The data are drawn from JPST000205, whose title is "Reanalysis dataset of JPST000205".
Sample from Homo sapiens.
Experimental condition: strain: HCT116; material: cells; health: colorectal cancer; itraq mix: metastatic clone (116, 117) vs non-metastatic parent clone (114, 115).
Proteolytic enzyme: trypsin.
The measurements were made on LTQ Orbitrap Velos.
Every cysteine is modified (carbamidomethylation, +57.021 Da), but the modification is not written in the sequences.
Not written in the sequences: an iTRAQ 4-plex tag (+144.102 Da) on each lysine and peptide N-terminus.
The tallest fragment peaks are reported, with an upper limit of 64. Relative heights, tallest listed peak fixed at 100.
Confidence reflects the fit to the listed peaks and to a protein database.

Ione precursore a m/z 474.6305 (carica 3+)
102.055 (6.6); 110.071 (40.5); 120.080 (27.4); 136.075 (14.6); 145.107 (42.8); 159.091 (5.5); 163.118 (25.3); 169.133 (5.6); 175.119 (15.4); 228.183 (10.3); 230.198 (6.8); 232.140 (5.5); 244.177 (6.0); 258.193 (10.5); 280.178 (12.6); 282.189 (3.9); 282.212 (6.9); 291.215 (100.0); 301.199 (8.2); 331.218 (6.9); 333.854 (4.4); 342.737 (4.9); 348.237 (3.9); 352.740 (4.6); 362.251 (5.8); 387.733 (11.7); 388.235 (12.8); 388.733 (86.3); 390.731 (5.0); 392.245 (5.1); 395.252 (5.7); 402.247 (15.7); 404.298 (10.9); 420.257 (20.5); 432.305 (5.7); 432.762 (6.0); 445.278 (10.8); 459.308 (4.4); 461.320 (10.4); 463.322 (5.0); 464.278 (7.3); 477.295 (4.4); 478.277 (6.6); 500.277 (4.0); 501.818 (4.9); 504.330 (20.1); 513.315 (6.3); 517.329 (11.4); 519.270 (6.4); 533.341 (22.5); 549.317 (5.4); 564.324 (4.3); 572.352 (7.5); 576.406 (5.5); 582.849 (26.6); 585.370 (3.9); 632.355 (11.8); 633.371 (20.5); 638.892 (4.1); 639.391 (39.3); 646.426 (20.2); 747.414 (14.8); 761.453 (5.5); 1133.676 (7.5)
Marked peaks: y1 (291.215) | y2 (420.257) | y3 (533.341) | y4 (646.426) | y5 (761.453) | y6^2 (517.329) | y7^2 (582.849) | b1 (258.193) | b3^2 (331.218) | b4^2 (388.733) | b5^2 (445.278) | b6^2 (501.818) | y2-H2O (402.247) | a1 (230.198) | internal MKD (519.270) | internal MKDI (632.355) | imm(E) (102.055)
Proposed peptides:
  IMKDILEK	firm, 99%
PTMs: only the fixed ones
Molecular formula: C56[13C]9H116N13[15N]3O16S
Calculated monoisotopic mass: 1420.8689 Da
Error: +0.5 ppm
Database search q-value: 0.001
From protein: Heat shock protein HSP 90-alpha (HSP90AA1, P07900)
Taxon: Homo sapiens
Residues the ladder does not order: none